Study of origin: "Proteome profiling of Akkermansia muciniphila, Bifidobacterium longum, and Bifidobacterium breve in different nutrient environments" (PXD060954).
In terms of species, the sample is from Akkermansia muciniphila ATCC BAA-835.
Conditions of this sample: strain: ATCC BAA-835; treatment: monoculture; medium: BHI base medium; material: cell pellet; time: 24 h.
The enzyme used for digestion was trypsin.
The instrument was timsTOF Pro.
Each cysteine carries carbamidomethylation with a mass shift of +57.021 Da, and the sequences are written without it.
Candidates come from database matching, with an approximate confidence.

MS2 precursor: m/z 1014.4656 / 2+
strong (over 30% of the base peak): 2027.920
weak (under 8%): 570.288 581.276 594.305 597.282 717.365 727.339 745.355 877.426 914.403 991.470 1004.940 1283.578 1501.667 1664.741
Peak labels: 594.305 [y5], 877.426 [y8], 991.470 [y9], 1283.578 [y11], 1501.667 [y13], 1664.741 [y14], 914.403 [y15 2+], 745.355 [b6], 727.339 [b6-H2O], 2027.920 [prec]
Likeliest peptide: SLYYAFYENPGEHNAPR
Posterior probability: 90%
PTMs: none
Precursor mass error: -0.3 ppm
Bonds covered: 7 of 16
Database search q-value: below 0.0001
Measured neutral mass: 2026.917 Da